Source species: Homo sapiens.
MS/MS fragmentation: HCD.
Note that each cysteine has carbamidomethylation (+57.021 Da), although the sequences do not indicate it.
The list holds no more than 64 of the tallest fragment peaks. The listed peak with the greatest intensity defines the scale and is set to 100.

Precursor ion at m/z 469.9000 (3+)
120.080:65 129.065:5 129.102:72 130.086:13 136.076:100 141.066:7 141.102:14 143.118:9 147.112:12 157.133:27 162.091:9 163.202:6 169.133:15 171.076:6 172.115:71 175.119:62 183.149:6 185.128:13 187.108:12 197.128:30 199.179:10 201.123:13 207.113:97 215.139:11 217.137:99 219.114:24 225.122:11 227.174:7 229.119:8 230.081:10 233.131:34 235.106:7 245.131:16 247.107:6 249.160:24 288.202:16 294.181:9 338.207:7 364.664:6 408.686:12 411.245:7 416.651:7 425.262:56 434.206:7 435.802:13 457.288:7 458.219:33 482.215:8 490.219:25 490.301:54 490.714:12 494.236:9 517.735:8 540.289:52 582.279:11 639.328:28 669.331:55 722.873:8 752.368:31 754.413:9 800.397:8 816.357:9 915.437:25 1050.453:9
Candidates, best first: {"MILAYM[Oxidation]EDHLR": "90%"}
Chemical formula: C61H98N16O18S2
Monoisotopic mass: 1406.6686 Da
Explained intensity: 41%
Cleavages seen: 8 of 10
Protein's organism: Homo sapiens
Peak annotations: 136.076 is imm Y; 217.137 is a2; 175.119 is y1; 425.262 is y3; 669.331 is y5; 540.289 is y4; 458.219 is y7-CH4SO++; 752.368 is y6-CH4SO; 915.437 is y7-CH4SO; 490.219 is y7++; 245.131 is b2; 288.202 is y2; 408.686 is y6++; 582.279 is y9++; 411.245 is b4-H2O